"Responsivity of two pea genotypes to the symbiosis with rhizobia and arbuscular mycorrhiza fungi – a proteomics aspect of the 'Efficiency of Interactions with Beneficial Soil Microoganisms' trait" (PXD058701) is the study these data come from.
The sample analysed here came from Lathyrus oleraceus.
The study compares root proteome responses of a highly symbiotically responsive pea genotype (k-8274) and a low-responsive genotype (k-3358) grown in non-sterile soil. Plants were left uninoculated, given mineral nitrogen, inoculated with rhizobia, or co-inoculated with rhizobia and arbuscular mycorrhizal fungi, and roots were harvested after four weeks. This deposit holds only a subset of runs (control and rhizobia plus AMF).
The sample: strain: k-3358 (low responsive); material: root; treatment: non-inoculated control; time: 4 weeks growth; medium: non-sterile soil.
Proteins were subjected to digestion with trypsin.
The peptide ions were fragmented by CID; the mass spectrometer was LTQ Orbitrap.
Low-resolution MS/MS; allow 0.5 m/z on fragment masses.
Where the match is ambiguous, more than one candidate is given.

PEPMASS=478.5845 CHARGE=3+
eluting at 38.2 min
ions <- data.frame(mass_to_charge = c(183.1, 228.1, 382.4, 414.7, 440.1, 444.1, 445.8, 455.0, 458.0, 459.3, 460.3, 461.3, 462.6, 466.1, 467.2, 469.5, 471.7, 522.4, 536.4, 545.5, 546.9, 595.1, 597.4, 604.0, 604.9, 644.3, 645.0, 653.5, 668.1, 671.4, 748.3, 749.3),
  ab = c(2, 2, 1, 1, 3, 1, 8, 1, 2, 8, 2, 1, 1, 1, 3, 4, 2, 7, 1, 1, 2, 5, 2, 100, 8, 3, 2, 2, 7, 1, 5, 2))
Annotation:
b2	228.1
y11^3	445.8
y4	459.3
y4+i	460.3
y9^2	522.4
y10^2	604.0
b11^2	644.3
y11^2	668.1
Sequence: VKYSREPDNPTK, high
PTMs: none
Chemical formula: C62H100N18O21
Monoisotopic mass: 1432.7310 Da
Error: +0.4 ppm
Matched intensity: 71%
Bond coverage: 5 of 11
From protein: 60S ribosomal protein L17B (KIW84_071968, A0A9D4ZWK1)
Location: 44-55
Observed mass: 1432.732 Da
Order not shown by the fragments: S4-D8, N9-T11